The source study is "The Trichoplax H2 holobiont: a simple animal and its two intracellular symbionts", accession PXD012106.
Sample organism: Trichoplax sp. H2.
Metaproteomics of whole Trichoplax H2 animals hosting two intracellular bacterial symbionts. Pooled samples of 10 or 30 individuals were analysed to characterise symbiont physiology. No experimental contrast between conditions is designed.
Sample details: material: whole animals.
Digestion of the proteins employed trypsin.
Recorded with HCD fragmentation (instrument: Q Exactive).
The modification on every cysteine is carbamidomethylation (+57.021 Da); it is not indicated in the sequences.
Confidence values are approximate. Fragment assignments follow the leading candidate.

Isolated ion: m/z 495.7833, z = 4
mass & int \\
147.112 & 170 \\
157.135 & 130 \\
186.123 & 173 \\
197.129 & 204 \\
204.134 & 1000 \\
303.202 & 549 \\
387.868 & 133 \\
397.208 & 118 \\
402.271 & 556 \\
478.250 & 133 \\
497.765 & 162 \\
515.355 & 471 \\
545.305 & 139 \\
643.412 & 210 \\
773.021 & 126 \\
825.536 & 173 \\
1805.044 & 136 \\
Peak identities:
147.112  y1
204.134  y2
303.202  y3
402.271  y4
515.355  y5
643.412  y6
497.765  b9^2
186.123  y2-H2O
545.305  b10-H2O^2
First choice: KHLLDQTASLTEQIVVGK
Probability correct: 0.90
Modifications: none; Molecular formula: C87H150N24O28; Calculated mass: 1979.1051 Da; Precursor error: -0.5 ppm; Intensity explained: 75%; Backbone bonds with an ion: 7 of 17; Neutral mass: 1979.104 Da; Residues whose order the peaks leave open: K1-S9, L10-E12